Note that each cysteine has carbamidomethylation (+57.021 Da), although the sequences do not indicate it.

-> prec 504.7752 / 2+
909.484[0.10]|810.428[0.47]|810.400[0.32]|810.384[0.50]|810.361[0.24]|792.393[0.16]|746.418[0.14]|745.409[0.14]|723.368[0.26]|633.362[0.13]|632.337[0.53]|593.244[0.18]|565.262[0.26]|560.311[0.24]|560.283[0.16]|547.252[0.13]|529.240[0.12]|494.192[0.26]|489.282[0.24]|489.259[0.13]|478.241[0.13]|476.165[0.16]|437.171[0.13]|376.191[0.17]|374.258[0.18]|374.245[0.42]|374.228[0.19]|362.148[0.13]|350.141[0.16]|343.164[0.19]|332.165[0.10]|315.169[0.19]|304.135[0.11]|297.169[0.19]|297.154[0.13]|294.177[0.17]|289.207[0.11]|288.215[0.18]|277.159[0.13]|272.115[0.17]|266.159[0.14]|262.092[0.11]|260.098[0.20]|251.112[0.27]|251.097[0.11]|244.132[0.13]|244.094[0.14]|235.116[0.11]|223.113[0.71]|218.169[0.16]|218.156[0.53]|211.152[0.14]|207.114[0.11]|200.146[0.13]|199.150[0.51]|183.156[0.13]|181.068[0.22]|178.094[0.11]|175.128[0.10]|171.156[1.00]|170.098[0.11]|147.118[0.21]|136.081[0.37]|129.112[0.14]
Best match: VVSYADGVAK [0.90]
Modified residues: none
Formula: C45H73N11O15
Calculated mass: 1007.5288 Da
Error: +7.0 ppm
Intensity explained: 15%
Taxon: Helicobacter pylori
Neutral mass: 1007.536 Da
Order taken from the database: G7-K10
Fragment ions: 374.245: y4; 489.259: y5; 560.311: y6; 723.368: y7; 810.400: y8; 909.484: y9; 199.150: b2; 792.393: y8-18

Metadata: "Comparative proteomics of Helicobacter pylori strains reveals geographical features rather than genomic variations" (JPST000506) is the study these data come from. Recorded for this sample: organism: Helicobacter pylori. The digest was prepared with trypsin.